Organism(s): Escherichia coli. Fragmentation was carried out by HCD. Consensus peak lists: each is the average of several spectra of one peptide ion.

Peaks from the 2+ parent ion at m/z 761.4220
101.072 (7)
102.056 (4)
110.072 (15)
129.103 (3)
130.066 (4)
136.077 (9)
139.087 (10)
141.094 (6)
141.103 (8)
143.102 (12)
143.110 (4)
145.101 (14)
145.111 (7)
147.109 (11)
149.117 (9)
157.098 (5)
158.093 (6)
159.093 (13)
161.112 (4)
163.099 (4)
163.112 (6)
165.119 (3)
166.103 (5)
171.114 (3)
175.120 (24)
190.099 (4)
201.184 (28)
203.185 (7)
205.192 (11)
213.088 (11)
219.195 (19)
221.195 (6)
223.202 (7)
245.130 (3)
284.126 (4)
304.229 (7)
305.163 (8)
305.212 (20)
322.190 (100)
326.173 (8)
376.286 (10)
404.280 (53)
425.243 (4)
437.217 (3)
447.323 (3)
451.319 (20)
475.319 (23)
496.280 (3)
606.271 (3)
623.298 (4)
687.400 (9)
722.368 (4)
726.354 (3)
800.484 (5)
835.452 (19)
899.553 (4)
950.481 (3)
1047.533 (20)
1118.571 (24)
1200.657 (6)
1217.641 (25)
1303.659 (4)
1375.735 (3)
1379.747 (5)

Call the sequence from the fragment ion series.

For the precursor at m/z 761.4220 in charge state 2+, the neutral mass is 1520.829 Da.

Here is the y series, read from the C-terminus and starting from water plus a proton (19.018):
y1 175.120: +156.102 = R
y2 322.190: +147.070 = F
y3 437.217: +115.027 = D
y4 623.298: +186.081 = W
y5 722.368: +99.070 = V
y6 835.452: +113.084 = L/I
y7 950.481: +115.029 = D
y8 1047.533: +97.052 = P
y9 1118.571: +71.038 = A
End of the y ladder to MH+: 403.27 = V with the terminal +304.21

b ions read from the N-terminal end; the starting point is a proton (1.007):
b1 404.280: +403.273 = V with the terminal +304.21
b2 475.319: +71.039 = A
b4 687.400: +212.081 = a gap that may be D + P (this step gives no order)
b5 800.484: +113.084 = L/I
b6 899.553: +99.069 = V
b8 1200.657: +301.104 = a gap that may be D + W (this step gives no order)
From the last b ion up to MH+ less water: 303.17 = a gap that may be F + R (this step gives no order)

The peptide matched here is [iTRAQ8plex]-VAPDIVWDFR; its mass is calculated as 1520.829 Da. Note that the steps do not separate L from I.

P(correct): 99%
Interpreted peaks:
175.120 y1
322.190 y2
437.217 y3
623.298 y4
722.368 y5
835.452 y6
950.481 y7
1047.533 y8
1118.571 y9
404.280 b1
475.319 b2
687.400 b4
800.484 b5
899.553 b6
1200.657 b8
158.093 y1-NH3
305.163 y2-NH3
606.271 y4-NH3
376.286 a1
447.323 a2
213.088 PD internal
284.126 APD internal
326.173 PDI internal
425.243 PDIV internal
726.354 PDIVWD internal
159.093 immonium W
305.212 tag ion